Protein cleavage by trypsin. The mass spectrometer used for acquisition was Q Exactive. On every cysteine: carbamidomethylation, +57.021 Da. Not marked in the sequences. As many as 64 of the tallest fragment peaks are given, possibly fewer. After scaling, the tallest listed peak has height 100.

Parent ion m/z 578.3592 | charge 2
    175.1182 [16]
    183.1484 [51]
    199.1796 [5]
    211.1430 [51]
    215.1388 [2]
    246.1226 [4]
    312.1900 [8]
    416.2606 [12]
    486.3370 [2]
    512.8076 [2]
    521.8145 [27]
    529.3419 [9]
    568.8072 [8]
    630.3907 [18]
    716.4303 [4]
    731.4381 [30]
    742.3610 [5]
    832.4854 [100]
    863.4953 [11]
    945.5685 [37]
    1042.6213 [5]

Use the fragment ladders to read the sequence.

The precursor at m/z 578.3592, charge 2+, has a neutral mass of 1154.704 Da.

y ions, from the C-terminus, starting at water plus a proton (19.018):
y1 175.1182: +156.1004 = R
y? 416.2606: +241.1424 = a gap that fits L/I + Q (order open)
y? 529.3419: +113.0813 = L/I
y? 630.3907: +101.0488 = T
y? 731.4381: +101.0474 = T
y? 832.4854: +101.0473 = T
y? 945.5685: +113.0831 = L/I
y? 1042.6213: +97.0528 = P
From the last y ion up to MH+: 113.09 = L/I

These singly charged ions give only part of the sequence: LPLTTTL<241.1424>R. Any L could be I.

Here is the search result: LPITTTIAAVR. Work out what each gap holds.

- AAV: calculated 241.143, observed 241.1424
The peptide's calculated mass is 1154.702 Da.

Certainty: high, 99%
Marked peaks: 175.12 = y1 | 183.15 = a2 | 211.14 = b2 | 215.14 = int. IT | 312.19 = int. PIT | 416.26 = y4 | 512.81 = y10-18(2+) | 521.81 = y10(2+) | 529.34 = y5 | 630.39 = y6 | 731.44 = y7 | 832.49 = y8 | 945.57 = y9 | 1042.62 = y10